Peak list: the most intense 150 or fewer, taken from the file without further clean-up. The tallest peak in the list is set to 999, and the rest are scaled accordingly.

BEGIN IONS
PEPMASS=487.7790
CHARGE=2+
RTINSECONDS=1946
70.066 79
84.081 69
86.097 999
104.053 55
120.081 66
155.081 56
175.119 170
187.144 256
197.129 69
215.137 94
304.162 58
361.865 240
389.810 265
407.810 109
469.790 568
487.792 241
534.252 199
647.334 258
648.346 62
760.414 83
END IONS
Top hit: LTILTEER
Certainty: confident, 99%
Precursor mass error: -1.0 ppm; Matched intensity: 55%; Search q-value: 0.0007
Assigned peaks: 86.097 is imm. L/I; 175.119 is y1; 187.144 is a2; 197.129 is b2-H2O; 215.137 is b2; 304.162 is y2; 534.252 is y4; 647.334 is y5; 760.414 is y6

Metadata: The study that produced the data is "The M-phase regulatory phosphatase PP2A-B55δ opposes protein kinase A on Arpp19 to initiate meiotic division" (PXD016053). Organism: Xenopus laevis. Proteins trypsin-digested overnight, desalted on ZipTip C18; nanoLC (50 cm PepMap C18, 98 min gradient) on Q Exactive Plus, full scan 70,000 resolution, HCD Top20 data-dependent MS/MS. Protein digestion was performed with trypsin. The mass spectrometer used for acquisition was Q Exactive Plus.